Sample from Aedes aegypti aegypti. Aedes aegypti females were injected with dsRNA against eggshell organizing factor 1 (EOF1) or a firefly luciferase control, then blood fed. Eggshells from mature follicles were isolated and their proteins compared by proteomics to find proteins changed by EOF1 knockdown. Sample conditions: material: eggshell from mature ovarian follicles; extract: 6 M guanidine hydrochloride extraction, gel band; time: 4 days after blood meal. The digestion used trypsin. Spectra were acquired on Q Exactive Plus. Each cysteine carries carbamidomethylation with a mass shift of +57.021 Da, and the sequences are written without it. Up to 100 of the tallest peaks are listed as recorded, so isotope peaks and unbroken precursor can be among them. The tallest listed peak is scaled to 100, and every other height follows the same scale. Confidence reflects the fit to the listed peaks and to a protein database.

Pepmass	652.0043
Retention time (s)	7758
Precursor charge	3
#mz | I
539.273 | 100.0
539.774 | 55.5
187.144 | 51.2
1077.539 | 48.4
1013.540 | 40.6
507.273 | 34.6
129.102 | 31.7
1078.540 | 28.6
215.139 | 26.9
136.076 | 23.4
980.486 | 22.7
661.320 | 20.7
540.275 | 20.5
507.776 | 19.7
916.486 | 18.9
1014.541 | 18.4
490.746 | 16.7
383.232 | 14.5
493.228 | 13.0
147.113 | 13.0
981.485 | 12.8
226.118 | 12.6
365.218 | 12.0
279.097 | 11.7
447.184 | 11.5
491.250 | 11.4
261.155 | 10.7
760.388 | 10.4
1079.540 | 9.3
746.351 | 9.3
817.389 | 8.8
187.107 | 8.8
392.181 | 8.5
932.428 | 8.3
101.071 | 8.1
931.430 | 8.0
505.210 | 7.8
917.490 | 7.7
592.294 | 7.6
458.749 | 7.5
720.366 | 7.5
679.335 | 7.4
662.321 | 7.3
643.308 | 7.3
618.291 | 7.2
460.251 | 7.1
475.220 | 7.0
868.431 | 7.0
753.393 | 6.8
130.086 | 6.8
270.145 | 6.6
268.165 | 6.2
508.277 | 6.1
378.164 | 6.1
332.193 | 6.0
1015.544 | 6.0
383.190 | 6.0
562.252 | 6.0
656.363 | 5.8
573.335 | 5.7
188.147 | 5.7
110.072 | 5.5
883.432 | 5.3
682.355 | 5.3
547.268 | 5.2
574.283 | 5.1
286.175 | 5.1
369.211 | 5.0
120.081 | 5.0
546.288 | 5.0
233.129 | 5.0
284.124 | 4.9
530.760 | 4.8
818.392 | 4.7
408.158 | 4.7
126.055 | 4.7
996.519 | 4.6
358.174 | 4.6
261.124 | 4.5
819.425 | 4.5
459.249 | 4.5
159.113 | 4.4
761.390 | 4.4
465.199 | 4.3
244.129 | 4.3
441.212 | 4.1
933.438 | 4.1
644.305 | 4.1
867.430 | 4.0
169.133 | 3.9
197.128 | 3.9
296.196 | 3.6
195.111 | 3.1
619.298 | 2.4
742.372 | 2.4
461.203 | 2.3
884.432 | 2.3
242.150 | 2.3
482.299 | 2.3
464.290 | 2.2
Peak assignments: y1 = 147.113 | y2 = 261.155 | y3 = 332.193 | y4 = 460.251 | y5 = 573.335 | y6 = 720.366 | y7 = 883.432 | y8 = 980.486 | y8(2+) = 490.746 | y9 = 1077.539 | y9(2+) = 539.273 | b2 = 215.139 | b4 = 493.228 | b5 = 592.294 | b6 = 679.335 | y1-18 = 129.102 | y1-17 = 130.086 | y2-17 = 244.129 | y8-64 = 916.486 | y8-64(2+) = 458.749 | y9-64 = 1013.540 | y9-64(2+) = 507.273 | y9-17(2+) = 530.760 | b2-18 = 197.128 | b4-18 = 475.220 | b5-18 = 574.283 | b6-18 = 661.320 | b7-18 = 760.388 | a2 = 187.144 | VS-28 internal = 159.113 | VS internal = 187.107 | PP internal = 195.111 | PY-28 internal = 233.129 | IQ internal = 242.150 | PY internal = 261.124 | VSV-18 internal = 268.165 | YD internal = 279.097 | VSV internal = 286.175 | VVP internal = 296.196 | PPY internal = 358.174 | YDV internal = 378.164 | LYD internal = 392.181 | PYM(+15.99) internal = 408.158 | YDVS internal = 465.199 | LYDV internal = 491.250 | PPYM(+15.99) internal = 505.210 | PPYM(+15.99)I internal = 618.291 | PPYM(+15.99)IQ internal = 746.351 | immonium Q = 101.071 | immonium Y = 136.076 | a2 isotope = 188.147 | y8-64(2+) isotope = 459.249 | y9-64(2+) isotope = 507.776 | y9-64(2+) 2nd isotope = 508.277 | y9(2+) isotope = 539.774 | y9(2+) 2nd isotope = 540.275 | PPYM(+15.99)I internal isotope = 619.298 | b6-18 isotope = 662.321 | b7-18 isotope = 761.390 | y7 isotope = 884.432 | y8-64 isotope = 917.490 | y8 isotope = 981.485 | y9-64 isotope = 1014.541 | y9-64 2nd isotope = 1015.544 | y9 isotope = 1078.540 | y9 2nd isotope = 1079.540
Possible identities:
* TLYDVSVVPPYM(+15.99)IQANK: 99%
Modifications: oxidation on M12
Formula: C89H140N20O27S
Monoisotopic mass: 1952.9918 Da
Intensity explained: 82%
Observed mass: 1952.991 Da